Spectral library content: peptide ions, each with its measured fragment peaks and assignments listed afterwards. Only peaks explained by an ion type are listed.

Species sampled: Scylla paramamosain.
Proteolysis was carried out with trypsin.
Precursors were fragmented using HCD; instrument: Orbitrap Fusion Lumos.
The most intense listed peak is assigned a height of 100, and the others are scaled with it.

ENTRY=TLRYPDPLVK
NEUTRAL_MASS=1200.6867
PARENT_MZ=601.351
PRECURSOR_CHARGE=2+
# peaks
- 746.383=100 <b6>
- 147.113=37 <y1>
- 129.102=36 <y1-H2O>
- 136.076=22 <imm(Y)>
- 130.086=20 <y1-NH3>
- 928.525=16 <a8>
- 246.181=16 <y2>
- 371.241=15 <b3>
- 187.144=13 <a2>
- 456.318=9 <y4>
- 354.214=8 <b3-NH3>
- 112.087=8 <imm(R-NH3)>
- 215.139=8 <b2>
- 843.436=7 <b7>
- 534.303=7 <b4>
- 728.373=6 <b6-H2O>
- 532.252=6 <internal-RYPD>
- 197.129=6 <b2-H2O>
- 956.520=6 <b8>
- 506.308=5 <a4>
Assignment confidence: 99%

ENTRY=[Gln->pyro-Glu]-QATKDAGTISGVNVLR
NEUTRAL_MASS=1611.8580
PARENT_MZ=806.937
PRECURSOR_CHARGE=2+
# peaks
- 175.119=100 <y1>
- 1015.589=33 <y10>
- 226.119=27 <internal-SGV-H2O>
- 744.437=27 <y7>
- 158.093=27 <y1-NH3>
- 271.177=26 <y2-NH3>
- 527.246=26 <b5>
- 1086.624=22 <y11>
- 112.087=21 <imm(R-NH3)>
- 1201.652=18 <y12>
- 101.071=17 <imm(Q)>
- 212.103=16 <internal-AGT-H2O>
- 155.081=15 <a2>
- 857.520=15 <y8>
- 271.140=14 <internal-GVN>
- 509.235=13 <b5-H2O>
- 358.172=12 <internal-SGVN>
- 183.076=11 <b2>
- 958.566=11 <y9>
- 244.129=10 <internal-SGV>
- 345.142=9 <internal-DAGT>
- 657.402=9 <y6>
- 230.113=9 <internal-AGT>
Assignment confidence: 99%